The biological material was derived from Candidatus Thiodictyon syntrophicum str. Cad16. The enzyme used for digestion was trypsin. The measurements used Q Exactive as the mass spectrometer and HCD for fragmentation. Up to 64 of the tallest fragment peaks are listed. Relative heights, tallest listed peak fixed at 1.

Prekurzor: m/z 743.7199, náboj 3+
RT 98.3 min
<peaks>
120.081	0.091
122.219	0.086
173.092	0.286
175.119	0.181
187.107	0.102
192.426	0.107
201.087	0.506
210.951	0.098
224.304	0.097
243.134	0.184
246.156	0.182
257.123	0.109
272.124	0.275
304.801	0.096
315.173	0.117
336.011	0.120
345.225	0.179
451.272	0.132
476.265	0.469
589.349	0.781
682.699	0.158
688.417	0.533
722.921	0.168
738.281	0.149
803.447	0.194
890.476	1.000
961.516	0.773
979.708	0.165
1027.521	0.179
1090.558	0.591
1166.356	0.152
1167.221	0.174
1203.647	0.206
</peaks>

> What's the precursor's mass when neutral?
From (m/z − 1.00728) × 3 we get 2228.138 Da.

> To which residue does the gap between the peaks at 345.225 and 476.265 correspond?
A gap of 131.040 fits methionine (M), residue mass 131.040.

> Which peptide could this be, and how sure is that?
1. AEALNAVDEIIEASDVIMVAR (prob. 0.99)

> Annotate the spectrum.
mz,ion
173.092,a2
175.119,y1
201.087,b2
243.134,EI internal
246.156,y2
272.124,b3
345.225,y3
476.265,y4
589.349,y5
688.417,y6
803.447,y7
890.476,y8
961.516,y9
1090.558,y10
1203.647,y11

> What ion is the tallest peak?
m/z 890.476 represents y8, namely the last 8 residues (SDVIMVAR), charge 1+.

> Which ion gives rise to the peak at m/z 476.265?
The ion observed at m/z 476.265 is y4. It represents the last 4 residues (MVAR), charge 1+.